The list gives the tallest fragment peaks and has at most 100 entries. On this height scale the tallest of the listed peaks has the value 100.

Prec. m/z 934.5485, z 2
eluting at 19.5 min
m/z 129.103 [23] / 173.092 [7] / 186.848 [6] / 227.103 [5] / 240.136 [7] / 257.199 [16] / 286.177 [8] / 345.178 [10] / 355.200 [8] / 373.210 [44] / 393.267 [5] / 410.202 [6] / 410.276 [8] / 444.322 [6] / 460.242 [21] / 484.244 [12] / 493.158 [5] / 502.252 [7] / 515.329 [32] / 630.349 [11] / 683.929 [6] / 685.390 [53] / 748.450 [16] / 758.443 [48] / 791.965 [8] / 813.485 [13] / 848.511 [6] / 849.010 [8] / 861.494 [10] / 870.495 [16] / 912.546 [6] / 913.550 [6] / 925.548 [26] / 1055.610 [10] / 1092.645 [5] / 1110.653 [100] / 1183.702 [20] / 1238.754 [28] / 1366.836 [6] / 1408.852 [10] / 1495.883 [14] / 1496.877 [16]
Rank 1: TALSEKKPTVKPKSPEK
Confidence in the match: 0.99
Mods: none
Monoisotopic mass: 1867.0779 Da
Precursor mass error: +2.5 ppm
Cleavages seen: 12 of 16
Source protein: HECT domain E3 ubiquitin protein ligase 4 (Hectd4, E9Q2E4)
Species: Mus musculus
Measured neutral mass: 1867.082 Da
Explained peaks: y1-H2O+ (129.103); b2+ (173.092); internal-PE (227.103); internal-KK (257.199); b3+ (286.177); internal-SEK (345.178); b4-H2O+ (355.200); b4+ (373.210); y4+ (460.242); b5-H2O+ (484.244); b5+ (502.252); b6+ (630.349); y12++ (683.929); y6+ (685.390); b14++ (748.450); b7+ (758.443); y14++ (791.965); y7+ (813.485); y15++ (848.511); y15++ isotope (849.010); b16++ (861.494); y8+ (912.546); y8+ isotope (913.550); p-H2O++ (925.548); b10+ (1055.610); y10-H2O+ (1092.645); y10+ (1110.653); b11+ (1183.702); y11+ (1238.754); y12+ (1366.836); b13+ (1408.852); b14+ (1495.883); b14+ isotope (1496.877)

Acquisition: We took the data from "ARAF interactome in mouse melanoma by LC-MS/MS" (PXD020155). Sample organism: Mus musculus. Sample conditions: strain: NRAS-mutated mouse melanoma cells; material: cultured melanoma cells; medium: HAM F-12 with 10% fetal bovine serum; extract: anti-ARAF immunoprecipitation, on-bead tryptic digest. Digestion enzyme: trypsin. Data were collected with HCD fragmentation on Q Exactive HF-X.